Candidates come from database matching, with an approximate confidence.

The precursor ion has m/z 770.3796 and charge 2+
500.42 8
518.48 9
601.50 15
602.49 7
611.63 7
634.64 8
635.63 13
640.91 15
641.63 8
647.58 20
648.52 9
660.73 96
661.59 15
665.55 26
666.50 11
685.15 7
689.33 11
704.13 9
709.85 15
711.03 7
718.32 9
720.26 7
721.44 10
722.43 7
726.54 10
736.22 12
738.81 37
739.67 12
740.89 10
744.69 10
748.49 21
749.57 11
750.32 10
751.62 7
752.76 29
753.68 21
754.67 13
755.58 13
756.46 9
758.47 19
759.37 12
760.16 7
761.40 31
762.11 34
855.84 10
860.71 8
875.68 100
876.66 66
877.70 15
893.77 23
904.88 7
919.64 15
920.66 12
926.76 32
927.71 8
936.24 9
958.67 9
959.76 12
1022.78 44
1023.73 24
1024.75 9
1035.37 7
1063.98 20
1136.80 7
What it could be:
#1 YGPSLM[Oxidation]PGGAVEAFK	secure, 99%
Mass error: +0.5 ppm | Intensity explained: 35% | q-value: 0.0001 | Protein: 6-phosphogluconate dehydrogenase, decarboxylating (SELMODRAFT_168478, D8R545) | Residues: 145-159 | Species: Selaginella moellendorffii | Order not fixed by the main ion series: P3-L5, P7-G8, G9-K15
Marked peaks:
m/z 875.68: y9
m/z 660.73: y13++
m/z 1022.78: y10
m/z 761.40: precursor-H2O++
m/z 665.55: b6
m/z 1023.73: y10 iso1
m/z 647.58: b6-H2O or y6-NH3
m/z 689.33: y14++
m/z 666.50: b6 iso1
m/z 721.44: y7
m/z 518.48: b5
m/z 500.42: b5-H2O

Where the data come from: The sample material stems from Selaginella moellendorffii. Experimental condition: run type: fraction series; material: green tissue; extract: native protein extract, size exclusion chromatography; fraction: SEC fraction 20. enzyme=trypsin. Recorded on Orbitrap Fusion Lumos. The fragment scans are low resolution (about ±0.5 m/z).